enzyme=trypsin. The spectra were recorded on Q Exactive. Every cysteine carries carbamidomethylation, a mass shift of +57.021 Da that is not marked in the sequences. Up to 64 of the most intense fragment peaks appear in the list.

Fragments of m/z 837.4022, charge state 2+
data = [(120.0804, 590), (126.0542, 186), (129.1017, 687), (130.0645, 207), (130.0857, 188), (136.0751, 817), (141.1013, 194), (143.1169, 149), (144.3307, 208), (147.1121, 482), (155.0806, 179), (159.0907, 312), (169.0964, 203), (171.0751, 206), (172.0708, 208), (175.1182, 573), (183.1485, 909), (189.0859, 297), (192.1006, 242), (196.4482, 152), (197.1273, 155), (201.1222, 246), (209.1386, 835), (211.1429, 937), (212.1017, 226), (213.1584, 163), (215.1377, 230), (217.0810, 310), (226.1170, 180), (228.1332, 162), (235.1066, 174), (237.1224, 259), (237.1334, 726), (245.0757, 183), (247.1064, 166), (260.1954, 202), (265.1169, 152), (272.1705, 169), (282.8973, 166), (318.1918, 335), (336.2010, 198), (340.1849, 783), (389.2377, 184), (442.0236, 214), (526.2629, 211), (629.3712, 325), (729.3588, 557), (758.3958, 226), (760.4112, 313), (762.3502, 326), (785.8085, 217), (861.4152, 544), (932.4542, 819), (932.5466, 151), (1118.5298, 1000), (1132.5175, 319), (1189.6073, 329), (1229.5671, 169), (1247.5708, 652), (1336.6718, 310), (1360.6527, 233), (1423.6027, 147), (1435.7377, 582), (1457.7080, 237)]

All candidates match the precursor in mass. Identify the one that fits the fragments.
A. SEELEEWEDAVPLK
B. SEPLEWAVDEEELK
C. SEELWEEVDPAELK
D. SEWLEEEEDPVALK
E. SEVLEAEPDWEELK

Answer: B
Matched b and y ions by option: 5 for A, 12 for B, 6 for C, 5 for D and 6 for E.

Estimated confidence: 0.99
Identified fragments: 129.1017: y1-H2O; 130.0857: y1-NH3; 147.1121: y1; 159.0907: immonium W; 189.0859: a2; 217.0810: b2; 260.1954: y2; 340.1849: internal-EPL; 389.2377: y3; 526.2629: internal-PLEW; 729.3588: y12++; 762.3502: y6; 861.4152: y7; 932.4542: y8; 1118.5298: y9; 1229.5671: y10-H2O; 1247.5708: y10; 1360.6527: y11; 1457.7080: y12